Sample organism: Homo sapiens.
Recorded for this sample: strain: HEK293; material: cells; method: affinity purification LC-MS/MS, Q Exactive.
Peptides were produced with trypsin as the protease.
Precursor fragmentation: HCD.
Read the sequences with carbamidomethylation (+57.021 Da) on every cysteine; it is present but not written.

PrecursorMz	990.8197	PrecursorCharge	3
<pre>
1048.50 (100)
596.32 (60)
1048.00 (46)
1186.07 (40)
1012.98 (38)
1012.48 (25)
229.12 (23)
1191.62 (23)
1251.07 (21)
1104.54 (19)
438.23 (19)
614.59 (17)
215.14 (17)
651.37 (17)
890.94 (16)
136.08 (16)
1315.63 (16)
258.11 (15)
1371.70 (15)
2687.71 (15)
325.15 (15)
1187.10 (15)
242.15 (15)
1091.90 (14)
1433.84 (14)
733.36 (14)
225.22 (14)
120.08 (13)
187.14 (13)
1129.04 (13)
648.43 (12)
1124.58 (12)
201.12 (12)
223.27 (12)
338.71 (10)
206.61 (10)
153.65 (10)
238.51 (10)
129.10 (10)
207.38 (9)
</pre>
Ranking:
#1 EVLQEYIAGADTIMEDPATRDFVVMR as its M+1 isotope 90%
PTMs: none
Monoisotopic mass: 2968.4310 Da
Matched intensity: 57%
Cleavages seen: 8 of 25
Protein: TATA-binding protein-associated factor 172 (BTAF1, O14981)
Protein positions: 651-676
Organism: Homo sapiens
Measured neutral mass: 2969.437 Da (M+1 peak)
Order taken from the database: E1-V2, L3-E5, G9-D11, T12-D16, P17-D21, F22-R26
Fragment annotation: 651.37: y5, 1191.62: y10, 596.32: y10++, 890.94: y15++, 1012.48: y18++ +GAD, 1048.00: y19++ +A, 1104.54: y20++ +I, 1186.07: y21++ +Y, 229.12: b2 +EV, 201.12: a2, 242.15: internal IAG, 120.08: imm. F, 136.08: imm. Y, 1012.98: y18++ isotope, 1048.50: y19++ isotope